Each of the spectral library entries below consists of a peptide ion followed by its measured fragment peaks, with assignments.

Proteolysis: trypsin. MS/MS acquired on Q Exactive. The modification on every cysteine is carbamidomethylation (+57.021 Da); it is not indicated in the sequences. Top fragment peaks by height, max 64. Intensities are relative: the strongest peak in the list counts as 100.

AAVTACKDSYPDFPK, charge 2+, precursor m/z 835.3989
110.08 = 3, 115.09 = 6 [a2], 120.08 = 21 [imm(F)], 125.75 = 3, 129.10 = 35 [y1-18],
130.05 = 3, 130.09 = 10 [y1-17], 133.04 = 14 [imm(C(cam))], 136.08 = 6 [imm(Y)], 138.05 = 3,
143.08 = 23 [b2], 147.11 = 23 [y1], 173.09 = 4 [int. TA], 183.11 = 3 [int. VT-18], 197.13 = 6,
201.12 = 12 [int. VT], 213.09 = 8 [int. PD], 226.15 = 22 [y2-18], 232.07 = 4 [int. AC], 232.96 = 3,
242.15 = 16 [b3], 244.13 = 4 [int. KD], 244.17 = 100 [y2], 254.15 = 3, 255.14 = 21,
270.18 = 6, 289.13 = 5 [int. CK], 297.16 = 7, 325.19 = 8 [b4-18], 343.20 = 6 [b4],
360.15 = 7 [int. PDF], 391.24 = 32 [y3], 396.22 = 8 [b5-18], 444.02 = 13, 446.41 = 4,
460.01 = 4, 468.29 = 5, 475.20 = 4 [int. ACKD], 586.11 = 5, 603.31 = 42 [y5],
968.43 = 10 [y8], 969.41 = 6
Match probability: 0.99

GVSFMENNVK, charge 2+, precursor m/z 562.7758
101.07 = 3, 104.05 = 3 [imm(M)], 110.07 = 4, 111.81 = 2, 120.08 = 19 [imm(F)],
129.10 = 100 [a2], 130.07 = 2, 130.09 = 5 [y1-17], 133.06 = 5, 136.08 = 17,
147.11 = 15 [y1], 147.98 = 2, 157.10 = 15 [b2], 173.13 = 12, 175.07 = 3,
175.12 = 3, 183.15 = 6, 201.12 = 14, 203.12 = 4, 207.11 = 34 [int. SF-28],
226.12 = 4 [b3-18], 229.09 = 4 [int. NN], 229.12 = 4, 235.11 = 8 [int. SF], 240.14 = 3,
244.13 = 5 [b3], 257.71 = 3, 261.09 = 5 [int. ME], 277.29 = 3, 299.14 = 3,
331.11 = 3, 444.01 = 6, 444.06 = 4, 453.98 = 3, 474.27 = 7 [y4],
734.35 = 23 [y6]
Match probability: 0.98